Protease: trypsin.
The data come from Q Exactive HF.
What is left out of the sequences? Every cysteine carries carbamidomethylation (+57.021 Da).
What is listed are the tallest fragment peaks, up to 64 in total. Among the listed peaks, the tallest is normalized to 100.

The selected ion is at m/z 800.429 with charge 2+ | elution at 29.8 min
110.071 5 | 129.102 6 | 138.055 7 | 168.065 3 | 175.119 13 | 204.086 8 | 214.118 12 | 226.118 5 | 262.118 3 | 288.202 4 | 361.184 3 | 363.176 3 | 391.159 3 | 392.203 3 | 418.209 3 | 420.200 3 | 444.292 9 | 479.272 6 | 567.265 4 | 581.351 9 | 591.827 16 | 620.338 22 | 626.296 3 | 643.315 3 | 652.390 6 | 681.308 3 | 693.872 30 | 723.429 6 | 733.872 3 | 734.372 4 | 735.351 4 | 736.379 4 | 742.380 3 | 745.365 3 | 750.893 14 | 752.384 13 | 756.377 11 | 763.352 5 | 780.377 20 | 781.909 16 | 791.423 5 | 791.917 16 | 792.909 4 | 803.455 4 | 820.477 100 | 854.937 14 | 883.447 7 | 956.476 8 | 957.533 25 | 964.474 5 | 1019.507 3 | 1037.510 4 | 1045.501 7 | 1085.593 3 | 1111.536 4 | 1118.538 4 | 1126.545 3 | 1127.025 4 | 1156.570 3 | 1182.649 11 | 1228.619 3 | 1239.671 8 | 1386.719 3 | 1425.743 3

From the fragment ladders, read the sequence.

Taking the precursor at m/z 800.429 with its charge of 2+, we get a neutral mass of 1598.843 Da.

Series: y; read from: C-terminus; start: water plus a proton (19.018):
y1 175.119: +156.101 = R
y2 288.202: +113.083 = L/I
y 444.292: +156.090 = a mass that would fit R, or G + V
y 581.351: +137.059 = H
y 652.390: +71.039 = A
y 723.429: +71.039 = A
y 820.477: +97.048 = P
y 957.533: +137.056 = H
y 1085.593: +128.060 = Q
y 1182.649: +97.056 = P
y 1239.671: +57.022 = G
MH+ exceeds the last y ion by 360.18, corresponding to unidentified residues

b series, N-terminal end first, starting from the mass of a proton (1.007):
b2 214.118: +213.111 = a mass that would fit G + R, or N + V
b3 361.184: +147.066 = F
b4 418.209: +57.025 = G
b6 643.315: +225.106 = a mass that would fit P + Q
b7 780.377: +137.062 = H
b 1019.507: +239.130 = unidentified residues
b 1156.570: +137.063 = H
b 1425.743: +269.173 = a mass that would fit L/I + R
Gap from the last b ion to MH+ - H2O: 156.10 = R

The steps fix [213.111 Da]FGPQHPAAH[156.090 Da]LR, where a mass stands for residues that they leave open. L = Leu or Ile.

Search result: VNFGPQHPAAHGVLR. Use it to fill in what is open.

213.111: VN, 213.111 by calculation
156.090: GV, 156.090 by calculation
Calculated mass 1598.843 Da; observed 1598.843 Da.

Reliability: confident
Identified fragments:
immonium H	110.07
y1+	175.12
b2+	214.12
int PQ	226.12
int NF	262.12
y2+	288.20
b3+	361.18
int PQH	363.18
b4+	418.21
int GPQH	420.20
y4+	444.29
y9++	479.27
y5+	581.35
y11++	591.83
y12++	620.34
b6-NH3+	626.30
b6+	643.32
y6+	652.39
y13++	693.87
y7+	723.43
y14-NH3++	742.38
y14++	750.89
a7+	752.38
b7-NH3+	763.35
b7+	780.38
precursor-H2O++	791.42
precursor-NH3++	791.92
y8-NH3+	803.46
y8+	820.48
y9+	957.53
b10+	1019.51
y10+	1085.59
b11+	1156.57
y11+	1182.65
y12+	1239.67
b14+	1425.74